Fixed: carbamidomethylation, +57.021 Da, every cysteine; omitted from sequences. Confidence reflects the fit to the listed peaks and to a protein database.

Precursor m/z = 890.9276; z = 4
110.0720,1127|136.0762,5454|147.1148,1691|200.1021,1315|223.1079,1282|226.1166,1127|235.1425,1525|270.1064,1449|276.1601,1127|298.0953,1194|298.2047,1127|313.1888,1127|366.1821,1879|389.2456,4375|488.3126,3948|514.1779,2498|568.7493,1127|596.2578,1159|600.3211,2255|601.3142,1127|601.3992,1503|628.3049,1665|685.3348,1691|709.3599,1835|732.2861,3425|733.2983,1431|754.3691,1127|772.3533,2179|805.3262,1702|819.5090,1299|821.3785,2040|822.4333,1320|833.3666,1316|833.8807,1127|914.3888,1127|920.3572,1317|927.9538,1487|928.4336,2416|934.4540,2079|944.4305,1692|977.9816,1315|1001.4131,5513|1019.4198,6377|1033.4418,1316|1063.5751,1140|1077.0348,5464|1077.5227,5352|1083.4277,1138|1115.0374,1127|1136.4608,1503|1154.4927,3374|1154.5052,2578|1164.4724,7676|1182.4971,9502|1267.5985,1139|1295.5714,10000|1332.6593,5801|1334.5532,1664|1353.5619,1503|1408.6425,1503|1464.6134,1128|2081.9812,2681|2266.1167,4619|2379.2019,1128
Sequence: VYDLHGSCSYILAQVCHPQPGDEDFAIVLEK
Match probability: 99%
Precursor mass error: +1.7 ppm
Precursor neutral mass: 3559.681 Da
Order not fixed by the main ion series: V1-H5, C8-S9, Q14-V15, C16-Q19, P20-D22, E23-D24, F25-A26
Peak labels:
110.0720  imm H
136.0762  imm Y
147.1148  y1
200.1021  internal AQ
235.1425  a2
276.1601  y2
313.1888  internal LAQ
366.1821  internal DLH
389.2456  y3
488.3126  y4
514.1779  internal PGDED
600.3211  a5
601.3992  y5
628.3049  b5
685.3348  b6
754.3691  b7-H2O
772.3533  b7
819.5090  y7
833.3666  b22+++
914.3888  b8-H2O
927.9538  y16++
1001.4131  b9-H2O
1019.4198  b9
1063.5751  y9
1077.0348  y19++
1115.0374  b19++
1154.5052  a10
1164.4724  b10-H2O
1182.4971  b10
1295.5714  b11
1332.6593  y12
1408.6425  b12
2081.9812  y18
2266.1167  y20
2379.2019  y21

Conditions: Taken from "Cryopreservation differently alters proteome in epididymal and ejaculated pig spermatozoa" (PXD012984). Species: Sus scrofa domesticus. Sperm pellets extracted in urea/thiourea/CHAPS buffer, cleaned by 1D SDS-PAGE, in-gel trypsin digestion; nanoLC C18 180 min gradient on TripleTOF 5600, data-dependent acquisition for the spectral library and SWATH for quantification. Sample details: material: spermatozoa. Digestion enzyme: trypsin. Mass spectrometer: TripleTOF 5600.